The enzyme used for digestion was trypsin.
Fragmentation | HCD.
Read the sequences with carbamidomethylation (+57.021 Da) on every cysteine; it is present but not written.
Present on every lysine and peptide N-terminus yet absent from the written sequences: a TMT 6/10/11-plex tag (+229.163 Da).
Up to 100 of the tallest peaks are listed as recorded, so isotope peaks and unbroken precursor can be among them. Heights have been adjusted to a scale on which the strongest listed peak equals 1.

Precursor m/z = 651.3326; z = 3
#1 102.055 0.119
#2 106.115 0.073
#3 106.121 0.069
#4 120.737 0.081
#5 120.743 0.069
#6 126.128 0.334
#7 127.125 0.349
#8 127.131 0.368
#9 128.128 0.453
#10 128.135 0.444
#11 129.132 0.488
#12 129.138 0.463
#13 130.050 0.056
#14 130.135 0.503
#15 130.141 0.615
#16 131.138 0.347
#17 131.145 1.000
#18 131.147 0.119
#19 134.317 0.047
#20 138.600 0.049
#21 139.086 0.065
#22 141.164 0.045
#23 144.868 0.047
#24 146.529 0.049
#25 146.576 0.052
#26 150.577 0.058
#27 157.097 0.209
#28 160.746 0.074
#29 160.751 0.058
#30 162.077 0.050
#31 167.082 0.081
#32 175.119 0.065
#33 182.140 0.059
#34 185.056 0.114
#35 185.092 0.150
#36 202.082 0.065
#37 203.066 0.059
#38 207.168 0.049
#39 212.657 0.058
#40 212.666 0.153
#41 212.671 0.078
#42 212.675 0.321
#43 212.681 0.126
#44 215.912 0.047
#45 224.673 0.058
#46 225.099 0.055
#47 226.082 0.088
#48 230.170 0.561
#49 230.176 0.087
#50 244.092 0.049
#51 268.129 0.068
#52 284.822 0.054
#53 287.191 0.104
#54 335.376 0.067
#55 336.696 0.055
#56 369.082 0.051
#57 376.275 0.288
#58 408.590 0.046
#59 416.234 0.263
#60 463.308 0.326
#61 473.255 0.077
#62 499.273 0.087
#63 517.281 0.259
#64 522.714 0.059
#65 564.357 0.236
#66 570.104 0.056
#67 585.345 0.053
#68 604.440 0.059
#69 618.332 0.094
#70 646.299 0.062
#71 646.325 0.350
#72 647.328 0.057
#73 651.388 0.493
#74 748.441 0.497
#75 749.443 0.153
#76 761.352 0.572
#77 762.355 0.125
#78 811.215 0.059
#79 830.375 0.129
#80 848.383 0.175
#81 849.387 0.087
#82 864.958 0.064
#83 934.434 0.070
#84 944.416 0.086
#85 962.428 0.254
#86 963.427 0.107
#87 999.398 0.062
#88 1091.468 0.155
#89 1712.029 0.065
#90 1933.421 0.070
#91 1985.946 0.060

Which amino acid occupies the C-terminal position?
Lysine, K.

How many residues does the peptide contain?
The peptide has 14 residues.

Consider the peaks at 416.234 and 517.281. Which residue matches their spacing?
The gap equals 101.047 and corresponds to threonine (T), which has a residue mass of 101.048.

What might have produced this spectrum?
{"GETEDSNELPSTSK": "99%"}

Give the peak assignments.
102.055,immonium E
126.128,reporter
127.125,reporter
127.131,reporter
128.128,reporter
128.135,reporter
129.132,reporter
129.138,reporter
130.135,reporter
130.141,reporter
131.138,reporter
131.145,reporter
131.147,reporter
157.097,int PS-CO
167.082,int PS-H2O
185.056,int DS-H2O
185.092,int PS
202.082,int SN
203.066,int DS
226.082,int NE-H2O
230.170,cleaved tag
244.092,int NE
287.191,b1
376.275,y1
416.234,b2
463.308,y2
499.273,b3-H2O
517.281,b3
564.357,y3
618.332,a4
646.325,b4
647.328,b4 M+1
748.441,y5
749.443,y5 M+1
761.352,b5
762.355,b5 M+1
830.375,b6-H2O
848.383,b6
849.387,b6 M+1
934.434,a7
944.416,b7-H2O
962.428,b7
963.427,b7 M+1
1091.468,b8